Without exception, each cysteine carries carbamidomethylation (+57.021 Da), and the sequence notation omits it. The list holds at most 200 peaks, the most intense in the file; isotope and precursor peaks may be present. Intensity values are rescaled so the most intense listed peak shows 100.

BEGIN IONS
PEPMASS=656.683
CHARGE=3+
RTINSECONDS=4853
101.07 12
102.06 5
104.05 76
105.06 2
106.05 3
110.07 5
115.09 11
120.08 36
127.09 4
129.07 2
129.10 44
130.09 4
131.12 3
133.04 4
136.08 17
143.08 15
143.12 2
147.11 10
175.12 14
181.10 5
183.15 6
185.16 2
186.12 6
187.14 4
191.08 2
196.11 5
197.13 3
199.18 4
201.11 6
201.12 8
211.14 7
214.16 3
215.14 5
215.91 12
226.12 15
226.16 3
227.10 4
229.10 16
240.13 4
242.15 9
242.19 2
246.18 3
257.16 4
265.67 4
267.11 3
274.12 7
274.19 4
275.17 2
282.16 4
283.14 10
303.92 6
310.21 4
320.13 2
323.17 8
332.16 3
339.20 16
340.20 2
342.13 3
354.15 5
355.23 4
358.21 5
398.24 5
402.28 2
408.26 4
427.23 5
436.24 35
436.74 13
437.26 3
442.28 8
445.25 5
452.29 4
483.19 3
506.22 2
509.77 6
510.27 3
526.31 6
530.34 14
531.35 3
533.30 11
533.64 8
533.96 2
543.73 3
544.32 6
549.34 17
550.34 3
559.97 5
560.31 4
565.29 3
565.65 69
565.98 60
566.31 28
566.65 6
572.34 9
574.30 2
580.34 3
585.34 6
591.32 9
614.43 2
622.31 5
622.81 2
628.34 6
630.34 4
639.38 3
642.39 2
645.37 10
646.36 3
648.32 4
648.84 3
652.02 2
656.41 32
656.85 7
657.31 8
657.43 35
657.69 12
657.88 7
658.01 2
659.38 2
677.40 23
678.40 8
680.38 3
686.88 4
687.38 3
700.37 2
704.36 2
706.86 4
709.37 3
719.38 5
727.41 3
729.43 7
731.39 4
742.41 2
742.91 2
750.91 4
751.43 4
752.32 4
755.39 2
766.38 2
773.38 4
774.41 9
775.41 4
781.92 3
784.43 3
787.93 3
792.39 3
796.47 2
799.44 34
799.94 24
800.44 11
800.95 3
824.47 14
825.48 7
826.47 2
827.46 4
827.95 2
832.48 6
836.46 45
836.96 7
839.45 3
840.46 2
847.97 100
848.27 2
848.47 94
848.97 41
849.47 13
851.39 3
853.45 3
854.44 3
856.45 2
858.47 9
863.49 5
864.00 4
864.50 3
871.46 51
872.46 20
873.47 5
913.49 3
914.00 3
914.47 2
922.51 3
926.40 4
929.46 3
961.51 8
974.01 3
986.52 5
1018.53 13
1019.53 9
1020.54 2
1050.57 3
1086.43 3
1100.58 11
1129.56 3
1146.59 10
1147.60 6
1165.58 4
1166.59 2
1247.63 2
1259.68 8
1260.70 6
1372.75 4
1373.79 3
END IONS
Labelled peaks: 175.12 = y1 +R, 274.19 = y2 +V, 402.28 = y3 +K, 530.34 = y4 +Q, 265.67 = y4²⁺, 645.37 = y5 +D, 774.41 = y6 +E, 871.46 = y7 +P, 436.24 = y7²⁺, 1018.53 = y8 +F, 509.77 = y8²⁺, 1146.59 = y9 +Q, 1259.68 = y10 +I, 630.34 = y10²⁺, 1372.75 = y11 +I, 686.88 = y11²⁺, 750.91 = y12²⁺ +Q, 799.44 = y13²⁺ +P, 847.97 = y14²⁺ +P, 565.65 = y14³⁺, 913.49 = y15²⁺ +M, 143.08 = b2 +AA, 274.12 = b3 +M, 709.37 = b7, 257.16 = y2-NH3, 628.34 = y5-NH3, 853.45 = y7-H2O, 854.44 = y7-NH3, 427.23 = y7-H2O²⁺, 1129.56 = y9-NH3, 565.29 = y9-NH3²⁺, 839.45 = y14-NH3²⁺, 115.09 = a2, 201.11 = internal MP-CO, 214.16 = internal QI-CO, 226.12 = internal PQ, 227.10 = internal PE, 229.10 = internal MP, 242.15 = internal QI, 323.17 = internal PPQ, 339.20 = internal PQI, 342.13 = internal PED, 355.23 = internal QII, 452.29 = internal PQII, 549.34 = internal PPQII, 580.34 = internal PQIIQ, 677.40 = internal PPQIIQ, 727.41 = internal PQIIQF, 101.07 = immonium Q, 102.06 = immonium E, 104.05 = immonium M, 120.08 = immonium F, 105.06 = immonium M+i, 340.20 = internal PQI+i, 436.74 = y7²⁺+i, 510.27 = y8²⁺+i, 531.35 = y4+i, 550.34 = internal PPQII+i, 565.98 = y14³⁺+i, 566.31 = y14³⁺+2i, 566.65 = y14³⁺+3i, 678.40 = internal PPQIIQ+i, 687.38 = y11²⁺+i, 775.41 = y6+i, 799.94 = y13²⁺+i, 800.44 = y13²⁺+2i, 800.95 = y13²⁺+3i, 848.47 = y14²⁺+i, 848.97 = y14²⁺+2i, 849.47 = y14²⁺+3i, 872.46 = y7+i, 873.47 = y7+2i, 1019.53 = y8+i, 1020.54 = y8+2i, 1147.60 = y9+i
Hits:
#1 AAMPPQIIQFPEDQKVR | 0.99
Backbone bonds with an ion: 15 of 16
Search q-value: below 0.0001
From protein: Myosin light chain kinase, smooth muscle (Mylk, Q6PDN3)
Protein positions: 1256-1272
Precursor neutral mass: 1967.027 Da

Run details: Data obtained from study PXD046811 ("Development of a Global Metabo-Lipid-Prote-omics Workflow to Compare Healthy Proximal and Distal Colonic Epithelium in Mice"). Taxonomy: Mus musculus. The sample: genotype: wild type; health: healthy. The peptides result from digestion with trypsin. How were the spectra acquired? On Q Exactive HF-X, using HCD.